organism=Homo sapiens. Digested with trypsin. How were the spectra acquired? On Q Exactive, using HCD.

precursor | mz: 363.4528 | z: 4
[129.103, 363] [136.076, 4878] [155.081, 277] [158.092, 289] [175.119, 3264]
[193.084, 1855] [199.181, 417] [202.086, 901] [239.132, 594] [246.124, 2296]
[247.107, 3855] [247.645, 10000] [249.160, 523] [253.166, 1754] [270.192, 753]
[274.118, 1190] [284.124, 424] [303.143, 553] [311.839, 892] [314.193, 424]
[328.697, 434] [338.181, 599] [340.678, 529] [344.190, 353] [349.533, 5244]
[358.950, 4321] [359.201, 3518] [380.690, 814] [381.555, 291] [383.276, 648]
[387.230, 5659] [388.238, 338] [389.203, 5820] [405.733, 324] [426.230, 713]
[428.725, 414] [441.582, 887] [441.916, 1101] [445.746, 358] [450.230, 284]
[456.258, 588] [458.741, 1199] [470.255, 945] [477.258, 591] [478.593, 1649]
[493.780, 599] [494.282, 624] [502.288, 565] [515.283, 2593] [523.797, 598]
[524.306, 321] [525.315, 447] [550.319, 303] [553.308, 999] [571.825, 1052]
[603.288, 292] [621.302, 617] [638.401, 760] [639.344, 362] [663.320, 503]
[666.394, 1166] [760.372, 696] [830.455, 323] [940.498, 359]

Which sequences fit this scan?
QYLLRPGEYRR
ID confidence: high

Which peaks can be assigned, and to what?
y3 2+ = 247.645 | y6 2+ = 389.203 | y9 3+ = 387.230 | y8 3+ = 349.533 | Imm-Y = 136.076 | parent-H2O 4+ = 358.950 | parent-NH3 4+ = 359.201 | y1 = 175.119 | y8-NH3 2+ = 515.283 | y7-NH3 2+ = 458.741 | b2-H2O = 274.118 | y10 3+ M+1 = 441.916 | y9-NH3 2+ = 571.825 | b8-H2O 2+ = 470.255 | y7 3+ = 311.839 | y10 3+ = 441.582 | y6-NH3 2+ = 380.690 | internal LR = 270.192 | b10 3+ = 426.230 | y6-NH3 = 760.372 | internal LLR = 383.276 | y3 = 494.282 | y8 2+ = 523.797 | y3-NH3 2+ = 239.132 | y3-NH3 = 477.258 | y5 2+ = 340.678 | y5-NH3 = 663.320 | b5-H2O 2+ = 328.697 | internal PGE = 284.124 | y2-NH3 = 314.193 | b7-H2O 2+ = 405.733 | internal PGEYR = 603.288 | y1-NH3 = 158.092 | internal PG = 155.081

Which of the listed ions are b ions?
b10.

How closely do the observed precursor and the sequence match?
The expected m/z is 363.4533, making the error -1.4 ppm.

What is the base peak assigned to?
m/z 247.645 = y3 2+; the last 3 residues (YRR), charge 2+.

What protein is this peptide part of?
Gamma-crystallin B (CRYGB, P07316), residues 144 to 154.